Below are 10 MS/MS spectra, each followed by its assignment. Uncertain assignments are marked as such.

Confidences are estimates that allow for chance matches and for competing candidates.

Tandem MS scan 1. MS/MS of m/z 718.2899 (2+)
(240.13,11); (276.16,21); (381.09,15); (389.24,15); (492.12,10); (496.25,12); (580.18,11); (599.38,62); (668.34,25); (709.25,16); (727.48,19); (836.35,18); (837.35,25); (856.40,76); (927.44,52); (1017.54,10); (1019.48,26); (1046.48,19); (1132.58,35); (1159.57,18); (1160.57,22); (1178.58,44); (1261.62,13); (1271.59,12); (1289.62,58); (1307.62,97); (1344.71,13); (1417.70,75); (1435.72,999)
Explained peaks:
y8: 856.40
y9: 927.44
y6: 668.34
b3: 381.09
y4: 496.25
b5: 580.18
b4-NH3: 492.12
Rank 1: C(cys)ASQAGMTAYGTR
Confidence: tentative
Precursor neutral mass: 1434.565 Da

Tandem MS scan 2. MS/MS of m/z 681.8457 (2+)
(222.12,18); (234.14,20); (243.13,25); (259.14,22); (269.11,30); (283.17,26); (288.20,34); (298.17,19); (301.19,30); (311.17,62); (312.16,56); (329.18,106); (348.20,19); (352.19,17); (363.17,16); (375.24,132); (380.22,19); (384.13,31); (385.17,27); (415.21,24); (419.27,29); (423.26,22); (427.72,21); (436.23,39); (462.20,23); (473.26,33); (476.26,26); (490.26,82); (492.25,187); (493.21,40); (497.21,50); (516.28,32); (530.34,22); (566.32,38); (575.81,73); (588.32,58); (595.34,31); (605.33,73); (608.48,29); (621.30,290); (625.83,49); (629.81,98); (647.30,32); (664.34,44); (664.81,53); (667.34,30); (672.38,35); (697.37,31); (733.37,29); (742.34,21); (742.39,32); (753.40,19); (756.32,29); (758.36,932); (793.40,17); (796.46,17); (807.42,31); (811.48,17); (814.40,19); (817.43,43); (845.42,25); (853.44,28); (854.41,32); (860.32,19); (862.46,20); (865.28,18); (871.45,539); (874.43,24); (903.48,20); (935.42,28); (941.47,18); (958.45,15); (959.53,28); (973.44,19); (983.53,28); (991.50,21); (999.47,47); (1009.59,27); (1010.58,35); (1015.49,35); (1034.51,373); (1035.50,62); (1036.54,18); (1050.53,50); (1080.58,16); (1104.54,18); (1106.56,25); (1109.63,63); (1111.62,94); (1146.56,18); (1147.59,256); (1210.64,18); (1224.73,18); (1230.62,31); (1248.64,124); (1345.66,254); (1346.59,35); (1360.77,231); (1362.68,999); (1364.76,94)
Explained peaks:
precursor: 1362.68
y6: 758.36
y7: 871.45
y8: 1034.51
y9: 1147.59
b4: 492.25
y10: 1248.64
b3: 329.18
b5: 605.33
b3-H2O: 311.17
b3-NH3: 312.16
y7++: 436.23
y2: 288.20
y7-NH3: 854.41
a3: 301.19
Rank 1: NTLYLQMN(-nh3)NLR
Confidence: speculative
Not ruled out: NTLYLQMNN(-nh3)LR - speculative; NTLYLQ(-nh3)MNNLR - speculative
Precursor neutral mass: 1361.677 Da

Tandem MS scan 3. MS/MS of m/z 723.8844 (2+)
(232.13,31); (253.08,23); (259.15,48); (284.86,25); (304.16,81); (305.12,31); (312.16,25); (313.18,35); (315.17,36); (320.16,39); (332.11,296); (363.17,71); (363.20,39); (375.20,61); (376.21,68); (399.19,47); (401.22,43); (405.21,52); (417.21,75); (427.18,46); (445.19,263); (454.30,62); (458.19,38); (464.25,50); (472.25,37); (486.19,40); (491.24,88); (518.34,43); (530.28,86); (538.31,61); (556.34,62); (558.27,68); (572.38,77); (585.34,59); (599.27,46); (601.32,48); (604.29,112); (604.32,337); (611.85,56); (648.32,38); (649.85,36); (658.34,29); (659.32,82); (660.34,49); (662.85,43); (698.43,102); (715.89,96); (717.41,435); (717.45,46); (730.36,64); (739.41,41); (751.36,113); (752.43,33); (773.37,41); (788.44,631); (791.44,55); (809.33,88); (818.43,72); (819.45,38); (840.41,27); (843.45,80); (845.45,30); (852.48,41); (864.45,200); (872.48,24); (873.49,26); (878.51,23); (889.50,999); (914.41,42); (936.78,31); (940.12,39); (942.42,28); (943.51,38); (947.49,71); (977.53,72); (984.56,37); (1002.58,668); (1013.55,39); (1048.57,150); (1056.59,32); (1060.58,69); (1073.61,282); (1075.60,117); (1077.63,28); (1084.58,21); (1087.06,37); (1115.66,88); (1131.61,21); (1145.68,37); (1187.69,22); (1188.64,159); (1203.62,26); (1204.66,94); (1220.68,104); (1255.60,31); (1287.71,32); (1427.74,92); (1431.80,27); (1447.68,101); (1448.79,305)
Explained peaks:
y8: 889.50
y9: 1002.58
y7: 788.44
y6: 717.41
y5: 604.32
b3: 332.11
b4: 445.19
y4: 491.24
y10: 1115.66
a5: 530.28
b6: 659.32
b8: 843.45
y3: 363.17
b5: 558.27
b7: 730.36
b4-H2O: 427.18
y9-H2O: 984.56
a10: 1056.59
y8-NH3: 872.48
b10: 1084.58
Rank 1: SN(deam)EILTAIIQGMR
Confidence: firm
Formula: C61H107N17O21S
Monoisotopic mass: 1445.7548 Da
Cleavages seen: 8 of 12
Taxon: Homo sapiens
Precursor neutral mass: 1445.754 Da

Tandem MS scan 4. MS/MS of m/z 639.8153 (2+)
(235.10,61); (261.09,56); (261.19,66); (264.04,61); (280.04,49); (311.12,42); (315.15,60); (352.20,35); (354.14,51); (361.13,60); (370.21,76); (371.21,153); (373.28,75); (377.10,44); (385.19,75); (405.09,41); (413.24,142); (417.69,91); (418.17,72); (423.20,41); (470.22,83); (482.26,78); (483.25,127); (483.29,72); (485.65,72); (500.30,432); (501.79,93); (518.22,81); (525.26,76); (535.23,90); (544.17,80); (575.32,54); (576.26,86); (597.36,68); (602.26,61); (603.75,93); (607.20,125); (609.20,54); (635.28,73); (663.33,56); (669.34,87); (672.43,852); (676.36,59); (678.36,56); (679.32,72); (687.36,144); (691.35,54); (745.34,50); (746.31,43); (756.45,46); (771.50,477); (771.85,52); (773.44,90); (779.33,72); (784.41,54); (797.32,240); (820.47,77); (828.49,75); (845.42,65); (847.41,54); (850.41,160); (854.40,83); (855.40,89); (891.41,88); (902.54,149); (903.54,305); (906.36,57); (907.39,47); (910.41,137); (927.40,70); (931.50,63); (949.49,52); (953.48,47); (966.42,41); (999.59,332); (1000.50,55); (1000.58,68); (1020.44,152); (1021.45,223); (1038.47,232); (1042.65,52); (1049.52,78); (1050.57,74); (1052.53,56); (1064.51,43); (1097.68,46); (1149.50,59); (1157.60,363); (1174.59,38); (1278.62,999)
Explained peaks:
precursor: 1278.62
y6: 672.43
y7: 771.50
y9++: 500.30
y9: 999.59
y8: 902.54
LDAL internal: 413.24
b5: 607.20
y3: 373.28
b8: 906.36
b2: 280.04
b3: 377.10
Rank 1: C(cys)GPMVLDALIK
Confidence: good
Formula: C54H95N13O16S3
Monoisotopic mass: 1277.6182 Da
Cleavages seen: 5 of 10
Taxon: Homo sapiens
Precursor neutral mass: 1277.616 Da

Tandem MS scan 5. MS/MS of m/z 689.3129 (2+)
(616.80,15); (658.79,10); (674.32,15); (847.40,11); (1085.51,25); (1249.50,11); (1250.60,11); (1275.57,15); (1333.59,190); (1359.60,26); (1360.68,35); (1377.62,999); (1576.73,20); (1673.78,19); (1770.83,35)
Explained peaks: none made
Rank 1: no peptide assigned
Precursor neutral mass: 1376.611 Da

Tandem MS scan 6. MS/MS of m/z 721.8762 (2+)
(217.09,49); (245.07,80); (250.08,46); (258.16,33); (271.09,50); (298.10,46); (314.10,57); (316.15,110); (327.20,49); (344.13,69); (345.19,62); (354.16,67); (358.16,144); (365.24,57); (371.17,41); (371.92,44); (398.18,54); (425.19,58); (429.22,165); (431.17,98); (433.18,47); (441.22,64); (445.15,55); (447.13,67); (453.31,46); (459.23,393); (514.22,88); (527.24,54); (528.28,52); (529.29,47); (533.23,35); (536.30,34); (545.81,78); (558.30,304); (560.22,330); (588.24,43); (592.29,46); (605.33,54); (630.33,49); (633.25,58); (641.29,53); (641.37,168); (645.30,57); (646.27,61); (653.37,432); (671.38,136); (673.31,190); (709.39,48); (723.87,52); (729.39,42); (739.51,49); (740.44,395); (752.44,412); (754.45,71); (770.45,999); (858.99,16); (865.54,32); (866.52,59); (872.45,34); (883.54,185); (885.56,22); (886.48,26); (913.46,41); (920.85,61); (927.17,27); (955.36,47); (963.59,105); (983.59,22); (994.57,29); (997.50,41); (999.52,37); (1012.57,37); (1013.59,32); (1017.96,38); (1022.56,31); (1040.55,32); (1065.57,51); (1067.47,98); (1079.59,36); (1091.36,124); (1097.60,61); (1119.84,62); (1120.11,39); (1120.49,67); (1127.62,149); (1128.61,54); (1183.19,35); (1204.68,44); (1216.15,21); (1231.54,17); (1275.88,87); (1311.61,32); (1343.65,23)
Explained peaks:
y8: 770.45
y7-H2O: 653.37
y8-H2O: 752.44
y5: 459.23
b5: 560.22
y6: 558.30
b6: 673.31
y9: 883.54
y11: 1127.62
IDE internal: 358.16
y7: 671.38
b3: 316.15
b4: 431.17
y5-H2O: 441.22
y3: 345.19
y9-NH3: 866.52
LVGG internal: 327.20
y10: 1012.57
y2: 258.16
y10-H2O: 994.57
Rank 1: SDIDEIVLVGGST(-h2o)R
Confidence: fair
Not ruled out: SDIDEIVLVGGS(-h2o)TR - speculative
Taxon: Homo sapiens
Precursor neutral mass: 1441.738 Da

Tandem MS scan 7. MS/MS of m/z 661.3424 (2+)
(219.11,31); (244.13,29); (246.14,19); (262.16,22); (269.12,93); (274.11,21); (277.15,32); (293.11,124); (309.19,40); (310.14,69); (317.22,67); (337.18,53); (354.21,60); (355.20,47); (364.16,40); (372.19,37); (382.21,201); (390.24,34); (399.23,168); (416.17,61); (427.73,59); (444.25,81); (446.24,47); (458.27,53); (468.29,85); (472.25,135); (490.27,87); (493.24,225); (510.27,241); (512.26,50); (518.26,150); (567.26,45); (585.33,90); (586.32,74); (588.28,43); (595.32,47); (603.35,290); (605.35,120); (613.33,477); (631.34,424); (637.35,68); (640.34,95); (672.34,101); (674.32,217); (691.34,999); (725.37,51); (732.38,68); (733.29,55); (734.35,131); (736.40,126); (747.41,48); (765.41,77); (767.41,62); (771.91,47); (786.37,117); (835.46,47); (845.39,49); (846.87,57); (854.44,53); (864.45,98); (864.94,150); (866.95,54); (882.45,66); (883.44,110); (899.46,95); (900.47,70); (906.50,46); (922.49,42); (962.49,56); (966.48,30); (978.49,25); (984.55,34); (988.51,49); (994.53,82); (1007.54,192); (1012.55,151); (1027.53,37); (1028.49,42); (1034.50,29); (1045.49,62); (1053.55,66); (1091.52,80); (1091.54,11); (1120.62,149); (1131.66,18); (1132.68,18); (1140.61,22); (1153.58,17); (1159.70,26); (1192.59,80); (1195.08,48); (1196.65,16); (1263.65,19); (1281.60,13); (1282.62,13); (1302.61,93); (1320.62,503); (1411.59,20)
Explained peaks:
y6: 691.34
b6-H2O: 613.33
b6: 631.34
a6: 603.35
PGNLQ internal: 510.27
LPGN internal: 382.21
b10: 1012.55
b5: 518.26
b9: 899.46
b10-H2O: 994.53
y2: 310.14
b8-H2O: 767.41
y9: 988.51
GPSL internal: 355.20
y10-NH3: 1028.49
a10: 984.55
b2: 277.15
b11: 1140.61
Rank 1: LYGPSLPGNLQY
Confidence: firm
Formula: C62H92N14O18
Monoisotopic mass: 1320.6714 Da
Cleavages seen: 7 of 11
Taxon: Homo sapiens
Precursor neutral mass: 1320.670 Da

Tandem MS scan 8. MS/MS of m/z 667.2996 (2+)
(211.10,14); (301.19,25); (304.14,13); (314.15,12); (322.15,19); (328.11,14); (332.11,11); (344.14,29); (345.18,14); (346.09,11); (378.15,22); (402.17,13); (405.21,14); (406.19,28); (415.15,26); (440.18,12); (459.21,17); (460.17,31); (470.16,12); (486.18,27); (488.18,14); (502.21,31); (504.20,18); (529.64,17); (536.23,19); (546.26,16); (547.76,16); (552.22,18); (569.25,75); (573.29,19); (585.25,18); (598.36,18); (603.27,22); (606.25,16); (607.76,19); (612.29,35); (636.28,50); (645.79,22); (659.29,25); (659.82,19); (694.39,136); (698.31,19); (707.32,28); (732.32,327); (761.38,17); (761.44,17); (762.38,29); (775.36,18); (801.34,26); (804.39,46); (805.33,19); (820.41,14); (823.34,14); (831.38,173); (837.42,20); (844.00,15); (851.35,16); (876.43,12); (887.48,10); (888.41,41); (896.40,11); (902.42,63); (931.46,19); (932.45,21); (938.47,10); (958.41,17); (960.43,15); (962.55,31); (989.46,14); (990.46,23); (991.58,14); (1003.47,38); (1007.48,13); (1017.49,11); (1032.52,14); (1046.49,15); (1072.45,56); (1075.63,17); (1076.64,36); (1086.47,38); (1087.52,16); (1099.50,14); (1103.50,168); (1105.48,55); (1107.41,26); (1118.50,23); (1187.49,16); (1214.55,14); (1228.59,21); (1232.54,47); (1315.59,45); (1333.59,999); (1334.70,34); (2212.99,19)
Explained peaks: none made
Rank 1: unknown
Precursor neutral mass: 1332.585 Da

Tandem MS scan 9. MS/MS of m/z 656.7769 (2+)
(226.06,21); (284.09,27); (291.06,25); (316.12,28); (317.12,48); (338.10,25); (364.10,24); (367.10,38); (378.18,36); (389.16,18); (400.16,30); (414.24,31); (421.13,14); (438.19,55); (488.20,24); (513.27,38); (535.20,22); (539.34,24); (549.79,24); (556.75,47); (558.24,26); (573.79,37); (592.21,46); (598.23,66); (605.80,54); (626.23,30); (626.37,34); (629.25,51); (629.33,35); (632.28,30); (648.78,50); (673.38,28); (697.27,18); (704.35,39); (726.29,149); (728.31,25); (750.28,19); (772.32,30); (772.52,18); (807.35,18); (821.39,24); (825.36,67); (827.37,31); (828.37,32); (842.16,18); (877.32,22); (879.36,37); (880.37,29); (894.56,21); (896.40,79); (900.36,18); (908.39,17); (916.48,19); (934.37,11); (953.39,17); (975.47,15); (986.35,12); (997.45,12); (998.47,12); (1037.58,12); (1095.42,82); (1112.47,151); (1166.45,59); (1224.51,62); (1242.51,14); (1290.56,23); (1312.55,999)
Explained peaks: none made
Rank 1: no confident match
Precursor neutral mass: 1311.539 Da

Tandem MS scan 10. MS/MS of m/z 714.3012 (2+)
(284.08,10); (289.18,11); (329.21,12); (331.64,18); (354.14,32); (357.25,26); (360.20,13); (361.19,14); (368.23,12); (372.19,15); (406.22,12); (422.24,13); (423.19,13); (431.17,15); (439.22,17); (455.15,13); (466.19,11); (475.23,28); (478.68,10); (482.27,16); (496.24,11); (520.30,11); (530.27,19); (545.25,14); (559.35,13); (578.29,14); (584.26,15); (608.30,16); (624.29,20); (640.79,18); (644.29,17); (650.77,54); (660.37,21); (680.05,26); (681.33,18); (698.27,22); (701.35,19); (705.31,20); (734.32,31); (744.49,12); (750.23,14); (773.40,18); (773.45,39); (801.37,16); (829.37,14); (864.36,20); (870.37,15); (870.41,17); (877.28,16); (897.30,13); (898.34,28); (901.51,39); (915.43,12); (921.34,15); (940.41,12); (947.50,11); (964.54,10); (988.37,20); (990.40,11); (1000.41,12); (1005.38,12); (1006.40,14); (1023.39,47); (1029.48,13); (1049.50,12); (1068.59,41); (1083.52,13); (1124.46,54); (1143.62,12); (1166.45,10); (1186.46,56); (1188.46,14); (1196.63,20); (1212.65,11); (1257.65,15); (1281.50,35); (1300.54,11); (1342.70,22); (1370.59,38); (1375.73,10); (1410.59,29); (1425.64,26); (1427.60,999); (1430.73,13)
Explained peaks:
precursor: 1427.60
y8: 1186.46
y7: 1023.39
y10: 1370.59
b10: 1281.50
b6-H2O: 698.27
precursor-H2O++: 705.31
y3: 439.22
a7: 801.37
b7: 829.37
y7-H2O: 1005.38
Rank 1: GALYC(cam)ELC(cam)YEK with a sodium ion in place of a proton (+21.982 Da) (unlocalised)
Confidence: tentative
Precursor neutral mass: 1426.588 Da

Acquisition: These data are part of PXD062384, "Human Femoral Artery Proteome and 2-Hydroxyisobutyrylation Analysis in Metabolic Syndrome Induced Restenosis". Sampled organism(s): Homo sapiens. Tissue ground in liquid nitrogen, lysed in Triton X-100 buffer with protease inhibitors, acetone precipitated, trypsin digested, reduced and alkylated, desalted on Strata X SPE; Khib peptide enrichment for the modification analysis; timsTOF Pro LC-MS/MS. Proteins were subjected to digestion with trypsin. What were the spectra measured on? timsTOF Pro. These are deconvoluted peaks, so an ion of higher charge, the precursor included, can appear at its 1+ m/z.